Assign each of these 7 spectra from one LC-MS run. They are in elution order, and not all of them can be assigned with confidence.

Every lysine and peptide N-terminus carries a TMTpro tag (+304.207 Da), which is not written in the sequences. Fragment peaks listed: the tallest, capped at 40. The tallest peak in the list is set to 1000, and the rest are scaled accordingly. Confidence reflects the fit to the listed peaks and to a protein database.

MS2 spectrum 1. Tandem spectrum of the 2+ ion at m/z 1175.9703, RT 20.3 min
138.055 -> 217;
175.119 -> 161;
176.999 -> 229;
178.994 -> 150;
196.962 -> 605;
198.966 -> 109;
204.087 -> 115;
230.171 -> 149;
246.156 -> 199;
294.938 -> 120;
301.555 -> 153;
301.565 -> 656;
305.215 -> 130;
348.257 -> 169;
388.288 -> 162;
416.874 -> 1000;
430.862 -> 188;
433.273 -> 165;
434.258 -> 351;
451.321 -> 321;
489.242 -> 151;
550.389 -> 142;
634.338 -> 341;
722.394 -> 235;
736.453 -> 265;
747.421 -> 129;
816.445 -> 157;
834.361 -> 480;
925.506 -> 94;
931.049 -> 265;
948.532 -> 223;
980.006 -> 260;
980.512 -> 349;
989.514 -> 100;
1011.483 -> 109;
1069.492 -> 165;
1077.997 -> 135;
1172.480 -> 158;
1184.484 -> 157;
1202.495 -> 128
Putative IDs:
* EAELS[+79.9663]HPS[+79.9663]SDSEENEAR, probability 0.55
* EAELS[+79.9663]HPSS[+79.9663]DSEENEAR, probability 0.40
Source protein: Transient receptor potential cation channel subfamily M member 3 (Trpm3, J9SQF3)
Matched peaks for the leading candidate:
138.055 -> 217 "?";
175.119 -> 161 "y1";
176.999 -> 229 "?";
178.994 -> 150 "?";
196.962 -> 605 "?";
198.966 -> 109 "?";
204.087 -> 115 "?";
230.171 -> 149 "?";
246.156 -> 199 "y2";
294.938 -> 120 "?";
301.555 -> 153 "?";
301.565 -> 656 "?";
305.215 -> 130 "intact tag";
348.257 -> 169 "?";
388.288 -> 162 "?";
416.874 -> 1000 "?";
430.862 -> 188 "?";
433.273 -> 165 "?";
434.258 -> 351 "b1";
451.321 -> 321 "?";
489.242 -> 151 "y4";
550.389 -> 142 "?";
634.338 -> 341 "b3";
722.394 -> 235 "?";
736.453 -> 265 "?";
747.421 -> 129 "b4";
816.445 -> 157 "b5-H3PO4";
834.361 -> 480 "y7";
925.506 -> 94 "?";
931.049 -> 265 "?";
948.532 -> 223 "?";
980.006 -> 260 "?";
980.512 -> 349 "?";
989.514 -> 100 "?";
1011.483 -> 109 "?";
1069.492 -> 165 "?";
1077.997 -> 135 "?";
1172.480 -> 158 "?";
1184.484 -> 157 "?";
1202.495 -> 128 "y11-H3PO4"

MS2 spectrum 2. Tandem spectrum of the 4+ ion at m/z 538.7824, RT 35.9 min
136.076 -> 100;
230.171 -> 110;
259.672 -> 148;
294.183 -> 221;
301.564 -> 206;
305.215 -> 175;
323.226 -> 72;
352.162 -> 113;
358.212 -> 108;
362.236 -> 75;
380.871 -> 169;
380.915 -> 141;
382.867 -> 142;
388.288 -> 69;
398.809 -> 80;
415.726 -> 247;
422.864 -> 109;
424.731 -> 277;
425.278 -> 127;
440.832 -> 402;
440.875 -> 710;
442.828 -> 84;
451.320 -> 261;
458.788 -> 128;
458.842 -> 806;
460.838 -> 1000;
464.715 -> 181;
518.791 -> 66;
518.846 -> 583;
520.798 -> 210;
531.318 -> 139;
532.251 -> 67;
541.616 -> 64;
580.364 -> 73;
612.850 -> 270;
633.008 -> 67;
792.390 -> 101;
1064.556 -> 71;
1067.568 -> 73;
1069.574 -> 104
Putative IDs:
* GRS[+79.9663]QDYPDRLEK, probability 0.99
Calculated mass: 2151.0971 Da
Cleavages seen: 7 of 11
Source protein: Regulating synaptic membrane exocytosis protein 1 (Rims1, Q99NE5)
Matched peaks:
136.076 -> 100 "Y immonium";
230.171 -> 110 "?";
259.672 -> 148 "b2++";
294.183 -> 221 "b3-H3PO4++";
301.564 -> 206 "?";
305.215 -> 175 "intact tag";
323.226 -> 72 "?";
352.162 -> 113 "?";
358.212 -> 108 "b4-H3PO4++";
362.236 -> 75 "b1";
380.871 -> 169 "?";
380.915 -> 141 "?";
382.867 -> 142 "?";
388.288 -> 69 "?";
398.809 -> 80 "?";
415.726 -> 247 "b5-H3PO4++";
422.864 -> 109 "?";
424.731 -> 277 "?";
425.278 -> 127 "y4++";
440.832 -> 402 "?";
440.875 -> 710 "?";
442.828 -> 84 "?";
451.320 -> 261 "y1";
458.788 -> 128 "?";
458.842 -> 806 "?";
460.838 -> 1000 "?";
464.715 -> 181 "b5++";
518.791 -> 66 "?";
518.846 -> 583 "?";
520.798 -> 210 "?";
531.318 -> 139 "y6++";
532.251 -> 67 "int(YPDR)";
541.616 -> 64 "?";
580.364 -> 73 "y2";
612.850 -> 270 "y7++";
633.008 -> 67 "?";
792.390 -> 101 "?";
1064.556 -> 71 "?";
1067.568 -> 73 "?";
1069.574 -> 104 "?"

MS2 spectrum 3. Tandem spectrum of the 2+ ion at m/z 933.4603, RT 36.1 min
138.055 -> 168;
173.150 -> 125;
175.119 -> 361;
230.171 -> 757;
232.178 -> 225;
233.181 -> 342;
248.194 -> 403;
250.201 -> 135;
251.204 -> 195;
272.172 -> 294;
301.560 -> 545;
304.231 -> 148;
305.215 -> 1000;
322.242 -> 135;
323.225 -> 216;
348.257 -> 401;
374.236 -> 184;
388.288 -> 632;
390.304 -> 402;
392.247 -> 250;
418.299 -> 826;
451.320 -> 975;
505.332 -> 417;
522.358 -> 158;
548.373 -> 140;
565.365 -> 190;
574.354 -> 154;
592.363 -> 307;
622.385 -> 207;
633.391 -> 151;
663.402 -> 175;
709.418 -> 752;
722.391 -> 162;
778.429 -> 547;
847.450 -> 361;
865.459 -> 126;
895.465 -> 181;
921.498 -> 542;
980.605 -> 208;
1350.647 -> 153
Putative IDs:
* LSSADS[+79.9663]PDSGNK, probability 0.99
Calculated mass: 1864.9065 Da
Cleavages seen: 10 of 11
Matched peaks:
138.055 -> 168 "?";
173.150 -> 125 "?";
175.119 -> 361 "?";
230.171 -> 757 "?";
232.178 -> 225 "?";
233.181 -> 342 "?";
248.194 -> 403 "?";
250.201 -> 135 "?";
251.204 -> 195 "?";
272.172 -> 294 "?";
301.560 -> 545 "?";
304.231 -> 148 "?";
305.215 -> 1000 "intact tag";
322.242 -> 135 "?";
323.225 -> 216 "?";
348.257 -> 401 "?";
374.236 -> 184 "?";
388.288 -> 632 "?";
390.304 -> 402 "a1";
392.247 -> 250 "?";
418.299 -> 826 "b1";
451.320 -> 975 "y1";
505.332 -> 417 "b2";
522.358 -> 158 "?";
548.373 -> 140 "?";
565.365 -> 190 "y2";
574.354 -> 154 "b3-H2O";
592.363 -> 307 "b3";
622.385 -> 207 "y3";
633.391 -> 151 "?";
663.402 -> 175 "b4";
709.418 -> 752 "y4";
722.391 -> 162 "?";
778.429 -> 547 "b5";
847.450 -> 361 "b6-H3PO4";
865.459 -> 126 "?";
895.465 -> 181 "?";
921.498 -> 542 "y6";
980.605 -> 208 "?";
1350.647 -> 153 "y11-H3PO4"

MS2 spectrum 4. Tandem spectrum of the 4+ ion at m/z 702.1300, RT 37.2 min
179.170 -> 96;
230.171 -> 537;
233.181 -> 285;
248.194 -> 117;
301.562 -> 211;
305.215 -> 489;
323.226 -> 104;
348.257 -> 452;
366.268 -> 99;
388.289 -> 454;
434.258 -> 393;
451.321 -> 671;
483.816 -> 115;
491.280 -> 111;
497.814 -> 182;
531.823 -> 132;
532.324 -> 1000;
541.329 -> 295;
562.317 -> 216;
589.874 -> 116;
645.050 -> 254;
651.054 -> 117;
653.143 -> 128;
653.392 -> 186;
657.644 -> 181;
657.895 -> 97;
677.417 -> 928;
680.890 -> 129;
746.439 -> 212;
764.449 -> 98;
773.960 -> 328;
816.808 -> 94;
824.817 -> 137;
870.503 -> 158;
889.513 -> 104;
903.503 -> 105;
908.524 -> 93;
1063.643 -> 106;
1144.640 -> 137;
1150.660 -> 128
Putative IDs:
* EGAKS[+79.9663]PAEAKS[+79.9663]PEK, probability 0.99
Calculated mass: 2804.4869 Da
Cleavages seen: 6 of 13
Source protein: Neurofilament heavy polypeptide (Nefh, P19246)
Matched peaks:
179.170 -> 96 "?";
230.171 -> 537 "?";
233.181 -> 285 "?";
248.194 -> 117 "?";
301.562 -> 211 "?";
305.215 -> 489 "intact tag";
323.226 -> 104 "?";
348.257 -> 452 "?";
366.268 -> 99 "?";
388.289 -> 454 "?";
434.258 -> 393 "b1";
451.321 -> 671 "y1";
483.816 -> 115 "?";
491.280 -> 111 "b2";
497.814 -> 182 "b4++";
531.823 -> 132 "?";
532.324 -> 1000 "b5-H3PO4++";
541.329 -> 295 "?";
562.317 -> 216 "b3";
589.874 -> 116 "y5-H3PO4++";
645.050 -> 254 "?";
651.054 -> 117 "?";
653.143 -> 128 "?";
653.392 -> 186 "?";
657.644 -> 181 "?";
657.895 -> 97 "?";
677.417 -> 928 "y3";
680.890 -> 129 "b8-H3PO4++";
746.439 -> 212 "y4-H3PO4";
764.449 -> 98 "?";
773.960 -> 328 "y9-H3PO4++";
816.808 -> 94 "?";
824.817 -> 137 "?";
870.503 -> 158 "?";
889.513 -> 104 "?";
903.503 -> 105 "?";
908.524 -> 93 "?";
1063.643 -> 106 "b5-H3PO4";
1144.640 -> 137 "?";
1150.660 -> 128 "?"

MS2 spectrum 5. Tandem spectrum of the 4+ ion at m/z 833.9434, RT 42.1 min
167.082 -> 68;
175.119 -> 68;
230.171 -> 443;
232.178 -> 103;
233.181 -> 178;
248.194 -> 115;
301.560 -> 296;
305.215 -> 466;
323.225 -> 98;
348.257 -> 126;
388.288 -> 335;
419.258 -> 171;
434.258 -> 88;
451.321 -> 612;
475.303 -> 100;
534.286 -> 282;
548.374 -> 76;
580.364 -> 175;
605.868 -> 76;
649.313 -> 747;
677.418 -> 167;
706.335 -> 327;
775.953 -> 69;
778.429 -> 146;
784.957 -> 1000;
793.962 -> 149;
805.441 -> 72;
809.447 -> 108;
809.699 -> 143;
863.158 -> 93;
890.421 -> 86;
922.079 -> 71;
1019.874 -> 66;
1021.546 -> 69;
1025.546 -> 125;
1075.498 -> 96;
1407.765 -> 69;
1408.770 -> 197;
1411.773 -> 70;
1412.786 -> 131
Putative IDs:
* NDDGPSGQTSESLKKS[+79.9663]EEK, probability 0.90
* NDDGPSGQTSES[+79.9663]LKKSEEK, probability 0.05
Calculated mass: 3331.7291 Da
Cleavages seen: 8 of 18
Source protein: SAFB-like transcription modulator (Sltm, Q8CH25)
Matched peaks for the leading candidate:
167.082 -> 68 "?";
175.119 -> 68 "?";
230.171 -> 443 "?";
232.178 -> 103 "?";
233.181 -> 178 "?";
248.194 -> 115 "?";
301.560 -> 296 "?";
305.215 -> 466 "intact tag";
323.225 -> 98 "?";
348.257 -> 126 "?";
388.288 -> 335 "?";
419.258 -> 171 "b1";
434.258 -> 88 "?";
451.321 -> 612 "y1";
475.303 -> 100 "?";
534.286 -> 282 "b2";
548.374 -> 76 "?";
580.364 -> 175 "y2";
605.868 -> 76 "y5-H3PO4++";
649.313 -> 747 "b3";
677.418 -> 167 "?";
706.335 -> 327 "b4";
775.953 -> 69 "?";
778.429 -> 146 "y4-H3PO4";
784.957 -> 1000 "?";
793.962 -> 149 "?";
805.441 -> 72 "?";
809.447 -> 108 "parent-H3PO4++++";
809.699 -> 143 "parent-H3PO4++++ isotope";
863.158 -> 93 "?";
890.421 -> 86 "b6";
922.079 -> 71 "y8-H3PO4++";
1019.874 -> 66 "?";
1021.546 -> 69 "?";
1025.546 -> 125 "?";
1075.498 -> 96 "b8";
1407.765 -> 69 "?";
1408.770 -> 197 "y18-H3PO4++";
1411.773 -> 70 "?";
1412.786 -> 131 "?"

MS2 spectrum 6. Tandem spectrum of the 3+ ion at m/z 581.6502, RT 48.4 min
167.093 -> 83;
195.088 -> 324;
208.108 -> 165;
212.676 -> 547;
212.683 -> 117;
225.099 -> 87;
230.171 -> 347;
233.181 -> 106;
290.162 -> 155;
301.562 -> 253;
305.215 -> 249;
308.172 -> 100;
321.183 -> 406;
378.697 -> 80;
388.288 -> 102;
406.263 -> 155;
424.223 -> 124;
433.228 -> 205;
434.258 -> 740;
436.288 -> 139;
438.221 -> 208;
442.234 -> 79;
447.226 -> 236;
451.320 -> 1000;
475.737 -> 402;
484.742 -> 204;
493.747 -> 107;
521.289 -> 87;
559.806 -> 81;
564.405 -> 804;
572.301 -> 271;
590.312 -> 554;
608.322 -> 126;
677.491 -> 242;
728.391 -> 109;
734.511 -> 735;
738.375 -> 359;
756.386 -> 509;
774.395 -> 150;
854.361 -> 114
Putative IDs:
* ESS[+79.9663]PSHGLLK, probability 0.55
* ESSPS[+79.9663]HGLLK, probability 0.45
Source protein: Deubiquitinating protein VCPIP1 (Vcpip1, Q8CDG3)
Matched peaks for the leading candidate:
167.093 -> 83 "int(HG-CO)";
195.088 -> 324 "int(HG)";
208.108 -> 165 "?";
212.676 -> 547 "?";
212.683 -> 117 "?";
225.099 -> 87 "int(SH)";
230.171 -> 347 "?";
233.181 -> 106 "?";
290.162 -> 155 "?";
301.562 -> 253 "?";
305.215 -> 249 "intact tag";
308.172 -> 100 "int(HGL)";
321.183 -> 406 "?";
378.697 -> 80 "?";
388.288 -> 102 "?";
406.263 -> 155 "a1";
424.223 -> 124 "?";
433.228 -> 205 "?";
434.258 -> 740 "b1";
436.288 -> 139 "y5++";
438.221 -> 208 "?";
442.234 -> 79 "?";
447.226 -> 236 "?";
451.320 -> 1000 "y1";
475.737 -> 402 "?";
484.742 -> 204 "b7-H3PO4++";
493.747 -> 107 "?";
521.289 -> 87 "b2";
559.806 -> 81 "?";
564.405 -> 804 "y2";
572.301 -> 271 "?";
590.312 -> 554 "b3-H3PO4";
608.322 -> 126 "?";
677.491 -> 242 "y3";
728.391 -> 109 "?";
734.511 -> 735 "y4";
738.375 -> 359 "?";
756.386 -> 509 "?";
774.395 -> 150 "b5-H3PO4";
854.361 -> 114 "b5-H2O"

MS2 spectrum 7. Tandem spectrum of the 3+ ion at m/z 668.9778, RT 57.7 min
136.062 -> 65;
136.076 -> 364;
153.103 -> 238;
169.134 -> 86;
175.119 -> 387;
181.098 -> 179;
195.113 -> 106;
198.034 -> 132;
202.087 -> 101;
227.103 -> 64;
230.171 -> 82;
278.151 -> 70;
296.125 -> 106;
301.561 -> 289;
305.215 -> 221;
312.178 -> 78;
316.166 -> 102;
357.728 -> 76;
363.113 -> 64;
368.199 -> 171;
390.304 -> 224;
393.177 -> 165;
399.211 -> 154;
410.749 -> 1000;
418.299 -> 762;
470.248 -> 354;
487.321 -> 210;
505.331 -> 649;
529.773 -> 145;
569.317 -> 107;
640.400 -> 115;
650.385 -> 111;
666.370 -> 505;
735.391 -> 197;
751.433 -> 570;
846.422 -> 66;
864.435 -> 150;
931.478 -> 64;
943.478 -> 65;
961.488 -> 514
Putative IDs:
* ISYT[+79.9663]PPES[+79.9663]PVASHR, probability 0.98
Calculated mass: 2003.9080 Da
Cleavages seen: 8 of 13
Source protein: Transcription factor ETV6 (Etv6, P97360)
Matched peaks:
136.062 -> 65 "?";
136.076 -> 364 "Y immonium";
153.103 -> 238 "?";
169.134 -> 86 "?";
175.119 -> 387 "y1";
181.098 -> 179 "?";
195.113 -> 106 "int(PP)";
198.034 -> 132 "?";
202.087 -> 101 "?";
227.103 -> 64 "int(PE)";
230.171 -> 82 "?";
278.151 -> 70 "?";
296.125 -> 106 "?";
301.561 -> 289 "?";
305.215 -> 221 "intact tag";
312.178 -> 78 "y2";
316.166 -> 102 "?";
357.728 -> 76 "?";
363.113 -> 64 "?";
368.199 -> 171 "y7-H3PO4++";
390.304 -> 224 "a1";
393.177 -> 165 "?";
399.211 -> 154 "y3";
410.749 -> 1000 "?";
418.299 -> 762 "b1";
470.248 -> 354 "y4";
487.321 -> 210 "b2-H2O";
505.331 -> 649 "b2";
529.773 -> 145 "y10-H3PO4++";
569.317 -> 107 "y5";
640.400 -> 115 "a3";
650.385 -> 111 "b3-H2O";
666.370 -> 505 "y6";
735.391 -> 197 "y7-H3PO4";
751.433 -> 570 "b4-H3PO4";
846.422 -> 66 "?";
864.435 -> 150 "y8-H3PO4";
931.478 -> 64 "?";
943.478 -> 65 "?";
961.488 -> 514 "y9-H3PO4"

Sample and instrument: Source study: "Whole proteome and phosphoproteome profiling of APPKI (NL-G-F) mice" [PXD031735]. Source organism: Mus musculus. Brains lysed, digested, labeled with 16 TMT tags and pooled; basic pH RP fractionation, 95% phosphopeptide enrichment and 5% whole proteome; nano-LC 2.5 h (proteome) or 4 h (phospho) gradient on Q Exactive HF. Sample conditions: material: brain. The proteins underwent trypsin digestion. Instrument = Q Exactive HF; fragmentation = HCD.